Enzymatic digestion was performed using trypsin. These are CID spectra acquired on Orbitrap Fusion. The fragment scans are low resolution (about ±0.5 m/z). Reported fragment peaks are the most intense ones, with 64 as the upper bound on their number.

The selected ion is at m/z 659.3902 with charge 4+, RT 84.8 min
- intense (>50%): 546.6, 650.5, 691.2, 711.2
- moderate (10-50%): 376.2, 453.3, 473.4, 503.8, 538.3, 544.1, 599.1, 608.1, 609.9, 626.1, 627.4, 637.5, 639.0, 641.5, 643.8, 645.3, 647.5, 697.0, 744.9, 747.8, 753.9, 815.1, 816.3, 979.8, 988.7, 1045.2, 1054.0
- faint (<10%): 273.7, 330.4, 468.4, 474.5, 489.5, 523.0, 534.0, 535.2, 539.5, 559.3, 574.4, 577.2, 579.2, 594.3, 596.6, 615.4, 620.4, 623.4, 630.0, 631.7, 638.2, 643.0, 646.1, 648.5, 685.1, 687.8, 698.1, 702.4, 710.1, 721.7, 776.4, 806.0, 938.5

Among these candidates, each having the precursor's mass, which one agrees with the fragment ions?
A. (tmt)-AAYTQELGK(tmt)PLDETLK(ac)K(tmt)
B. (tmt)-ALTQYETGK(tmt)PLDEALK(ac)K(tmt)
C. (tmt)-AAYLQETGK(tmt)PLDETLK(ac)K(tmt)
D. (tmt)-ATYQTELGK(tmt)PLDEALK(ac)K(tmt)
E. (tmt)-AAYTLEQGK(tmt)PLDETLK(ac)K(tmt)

C - (tmt)-AAYLQETGK(tmt)PLDETLK(ac)K(tmt). For the b and y ions, the match counts are 14 for A, 12 for B, 18 for C, 12 for D and 14 for E.

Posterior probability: 0.99
Assigned peaks: y2++ (273.7) | y3++ (330.4) | y1 (376.2) | b3 (535.2) | y2 (546.6) | y8++ (608.1) | a4 or y12+++ (620.4) | y3-H2O (641.5) | b9++ (711.2) | b16+++ (753.9) | b5 (776.4) | y10++ (815.1) | b11++ (816.3) | b14-H2O++ (979.8) | b14++ (988.7) | b15++ (1045.2)